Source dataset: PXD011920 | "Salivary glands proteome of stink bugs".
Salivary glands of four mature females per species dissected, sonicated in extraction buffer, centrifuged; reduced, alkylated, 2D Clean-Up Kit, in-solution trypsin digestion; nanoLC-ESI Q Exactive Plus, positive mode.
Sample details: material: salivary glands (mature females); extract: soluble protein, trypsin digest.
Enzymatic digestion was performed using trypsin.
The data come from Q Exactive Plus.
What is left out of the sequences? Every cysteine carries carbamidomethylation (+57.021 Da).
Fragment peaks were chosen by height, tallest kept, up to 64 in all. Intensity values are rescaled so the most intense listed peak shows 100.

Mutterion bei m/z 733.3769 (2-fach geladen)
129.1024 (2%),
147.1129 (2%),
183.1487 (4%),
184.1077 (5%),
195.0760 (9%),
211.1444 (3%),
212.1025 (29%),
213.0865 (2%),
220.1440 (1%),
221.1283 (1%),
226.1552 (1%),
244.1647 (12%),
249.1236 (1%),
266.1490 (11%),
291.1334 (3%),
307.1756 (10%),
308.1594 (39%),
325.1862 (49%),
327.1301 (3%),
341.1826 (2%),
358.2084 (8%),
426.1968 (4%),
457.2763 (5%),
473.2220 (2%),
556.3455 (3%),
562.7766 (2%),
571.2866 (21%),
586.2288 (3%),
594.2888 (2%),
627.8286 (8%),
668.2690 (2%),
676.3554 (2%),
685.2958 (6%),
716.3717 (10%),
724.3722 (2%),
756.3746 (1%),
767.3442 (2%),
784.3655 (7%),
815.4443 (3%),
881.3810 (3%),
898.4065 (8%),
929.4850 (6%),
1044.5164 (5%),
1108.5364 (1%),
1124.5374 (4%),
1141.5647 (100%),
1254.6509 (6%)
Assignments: 129.1024 [y1-H2O]; 147.1129 [y1]; 183.1487 [internal-PL-CO]; 184.1077 [a2]; 195.0760 [b2-NH3]; 211.1444 [internal-PL]; 212.1025 [b2]; 213.0865 [internal-PD]; 226.1552 [y2-H2O]; 244.1647 [y2]; 307.1756 [b3-H2O]; 308.1594 [b3-NH3]; 325.1862 [b3]; 327.1301 [internal-PDN]; 341.1826 [y3-NH3]; 358.2084 [y3]; 426.1968 [internal-PDNV]; 457.2763 [y4]; 556.3455 [y5]; 562.7766 [y10-NH3^2]; 571.2866 [y10^2]; 586.2288 [internal-PDNVC]; 627.8286 [y11^2]; 676.3554 [y12^2]; 685.2958 [internal-PDNVCV]; 716.3717 [y6]; 724.3722 [precursor-H2O^2]; 815.4443 [y7]; 929.4850 [y8]; 1044.5164 [y9]; 1108.5364 [b10]; 1124.5374 [y10-NH3]; 1141.5647 [y10]; 1254.6509 [y11]
Match: NPLPDNVCVVNPK
Confidence: 99%
Modified residues: only the fixed ones
Matched intensity: 89%
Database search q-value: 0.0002
Order not shown by the fragments: none